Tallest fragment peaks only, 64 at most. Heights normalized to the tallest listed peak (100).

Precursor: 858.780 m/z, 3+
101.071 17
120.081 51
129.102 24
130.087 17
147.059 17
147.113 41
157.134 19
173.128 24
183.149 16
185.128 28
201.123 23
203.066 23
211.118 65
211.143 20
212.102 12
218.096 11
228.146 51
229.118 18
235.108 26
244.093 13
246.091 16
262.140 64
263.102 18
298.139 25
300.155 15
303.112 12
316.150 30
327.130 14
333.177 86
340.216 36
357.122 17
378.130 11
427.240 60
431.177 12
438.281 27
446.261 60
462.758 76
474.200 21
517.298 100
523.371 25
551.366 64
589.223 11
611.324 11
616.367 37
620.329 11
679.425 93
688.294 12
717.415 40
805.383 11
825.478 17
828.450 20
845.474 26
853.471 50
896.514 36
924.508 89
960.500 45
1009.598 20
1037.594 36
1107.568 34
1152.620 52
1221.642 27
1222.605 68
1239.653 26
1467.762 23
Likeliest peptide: none found

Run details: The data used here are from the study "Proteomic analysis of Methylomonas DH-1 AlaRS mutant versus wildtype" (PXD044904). The sample was taken from Methylomonas sp. Conditions of this sample: strain: DH-1; material: cells; medium: nitrate mineral salts medium with 20% methane. Enzymatic digestion was performed using trypsin. MS/MS on Q Exactive Plus, fragmentation by HCD.